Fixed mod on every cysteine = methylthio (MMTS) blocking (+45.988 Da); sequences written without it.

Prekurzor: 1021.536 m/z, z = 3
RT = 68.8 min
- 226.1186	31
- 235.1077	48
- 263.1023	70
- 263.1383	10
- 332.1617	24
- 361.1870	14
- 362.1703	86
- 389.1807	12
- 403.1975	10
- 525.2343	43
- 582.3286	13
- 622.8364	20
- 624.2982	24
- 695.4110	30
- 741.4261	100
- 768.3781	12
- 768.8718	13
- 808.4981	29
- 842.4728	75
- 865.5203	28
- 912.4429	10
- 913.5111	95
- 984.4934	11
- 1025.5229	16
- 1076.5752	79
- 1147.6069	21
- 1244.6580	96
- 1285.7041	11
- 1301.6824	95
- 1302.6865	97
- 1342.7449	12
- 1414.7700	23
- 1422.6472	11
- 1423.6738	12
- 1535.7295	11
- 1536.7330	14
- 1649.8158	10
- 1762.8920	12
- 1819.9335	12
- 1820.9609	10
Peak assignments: 741.43 = y6 | 842.47 = y7 | 913.51 = y8 | 1076.58 = y9 | 1147.61 = y10 | 1244.66 = y11 | 622.84 = y11^2+ | 1301.68 = y12 | 1414.77 = y13 | 263.10 = b2 | 362.17 = b3 | 525.23 = b4 | 624.30 = b5 | 1422.65 = b12 | 1535.73 = b13 | 768.38 = b13^2+ | 235.11 = a2 | 226.12 = internal PQ | 263.14 = internal VY | 332.16 = internal PAY | 389.18 = internal GPAY | 403.20 = internal PAYA | 582.33 = internal PKDQL | 695.41 = internal PKDQLL | 1302.69 = y12 isotope | 1536.73 = b13 isotope
Putative IDs:
  DFVYVSQDPKDQLLLGPAYATPQVLER, probability 99%
Mods: none; Molecular formula: C140H216N34O43; Explained intensity: 85%; Source protein: acetyl-CoA C-acyltransferase (LOC103511957, A0A1S3D5P3); Residues: 333-359; Organism: Diaphorina citri; Neutral mass: 3061.586 Da

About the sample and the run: This sample is of Diaphorina citri origin. Digestion: trypsin. Spectra from Q Exactive.